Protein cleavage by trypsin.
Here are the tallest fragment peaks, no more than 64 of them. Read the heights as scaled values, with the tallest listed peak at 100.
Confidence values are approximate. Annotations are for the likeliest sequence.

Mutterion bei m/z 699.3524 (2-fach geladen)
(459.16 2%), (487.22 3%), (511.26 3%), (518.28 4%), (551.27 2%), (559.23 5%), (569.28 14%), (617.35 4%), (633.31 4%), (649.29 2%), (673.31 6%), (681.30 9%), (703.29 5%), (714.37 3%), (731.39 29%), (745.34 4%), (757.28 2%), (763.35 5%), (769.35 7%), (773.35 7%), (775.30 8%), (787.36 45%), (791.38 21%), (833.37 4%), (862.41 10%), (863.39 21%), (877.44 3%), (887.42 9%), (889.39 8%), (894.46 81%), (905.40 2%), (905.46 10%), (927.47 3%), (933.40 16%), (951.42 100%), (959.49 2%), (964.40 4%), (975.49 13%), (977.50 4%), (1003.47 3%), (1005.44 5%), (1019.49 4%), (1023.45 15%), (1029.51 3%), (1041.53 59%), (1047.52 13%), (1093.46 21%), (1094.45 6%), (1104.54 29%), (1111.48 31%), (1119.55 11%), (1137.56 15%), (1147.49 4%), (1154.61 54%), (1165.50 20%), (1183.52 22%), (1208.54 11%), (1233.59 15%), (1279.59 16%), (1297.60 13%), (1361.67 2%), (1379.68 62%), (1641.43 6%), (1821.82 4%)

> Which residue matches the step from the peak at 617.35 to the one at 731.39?
The difference is 114.04, which corresponds to asparagine (N), residue mass 114.04.

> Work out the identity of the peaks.
894.46 = y7, 1041.53 = y8, 1154.61 = y9, 1104.54 = b9-H2O, 731.39 = y6, 863.39 = b7-NH3, 1233.59 = b10-H2O, 975.49 = b8-H2O, 862.41 = b7-H2O, 763.35 = b6-H2O, 617.35 = y5, 518.28 = y4, 714.37 = y6-NH3, 877.44 = y7-NH3, 487.22 = b4-NH3, 649.29 = b5-H2O

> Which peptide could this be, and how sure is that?
QDLFYNVLEEK
ID confidence: 99%
Other candidates: none

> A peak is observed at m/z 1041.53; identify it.
The peak at m/z 1041.53 belongs to y8, i.e. the last 8 residues (FYNVLEEK), charge 1+.

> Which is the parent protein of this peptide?
Stage IV sporulation protein A (spoIVA, Q182W3), residues 314 to 324.

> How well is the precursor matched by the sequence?
The calculated m/z comes out at 699.3510, for an error of +2.0 ppm.